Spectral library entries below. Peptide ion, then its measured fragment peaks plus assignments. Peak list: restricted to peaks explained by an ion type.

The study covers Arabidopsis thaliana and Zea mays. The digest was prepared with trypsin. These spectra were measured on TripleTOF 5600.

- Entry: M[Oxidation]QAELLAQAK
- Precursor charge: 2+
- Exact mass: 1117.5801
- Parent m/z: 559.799
# m/z,INTENSITY,label
130.089,34,y1-NH3
259.079,34,b2-NH3
276.095,39,b2
417.251,52,y4
530.350,91,y5
589.281,34,b5
643.416,100,y6
772.466,69,y7
843.503,78,y8
954.502,56,b9-H2O
Match confidence: 99%

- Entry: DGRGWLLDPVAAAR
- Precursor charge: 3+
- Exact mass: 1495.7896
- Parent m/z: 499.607
# m/z,INTENSITY,label
197.131,15,int(PV)
227.181,15,int(LL)
229.122,30,y2-NH3
317.204,35,y3
329.168,15,b3
388.231,74,y4
487.310,59,y5
544.268,20,a5
572.271,35,b5
584.345,100,y6
685.334,69,b6
699.396,75,y7
798.435,16,b7
812.456,15,y8
895.445,10,b8-H2O
913.452,69,b8
1010.477,11,b9
Match confidence: 99%

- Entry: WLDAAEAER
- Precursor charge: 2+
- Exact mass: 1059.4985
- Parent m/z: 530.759
# m/z,INTENSITY,label
159.096,35,a1
272.171,46,a2
300.175,25,b2
504.254,20,y4
522.247,15,precursor-NH3++
575.281,15,y5
646.302,33,y6
761.330,100,y7
874.427,50,y8
Match confidence: 99%

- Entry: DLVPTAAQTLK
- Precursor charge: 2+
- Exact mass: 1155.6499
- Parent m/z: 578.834
# m/z,INTENSITY,label
201.127,46,a2
229.125,55,b2
244.129,8,int(TAA)
341.189,8,int(PTAA)
361.258,12,y3
415.246,27,y8++
526.269,8,b5
560.354,16,y5
631.378,20,y6
732.422,31,y7
829.483,100,y8
Match confidence: 99%

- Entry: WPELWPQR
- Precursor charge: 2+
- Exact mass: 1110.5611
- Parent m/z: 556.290
# m/z,INTENSITY,label
256.147,23,a2
383.204,30,y3-NH3
400.225,100,y3
413.176,23,b3
463.251,60,y7++
586.300,20,y4
699.399,73,y5
828.439,53,y6
925.471,75,y7
Match confidence: 99%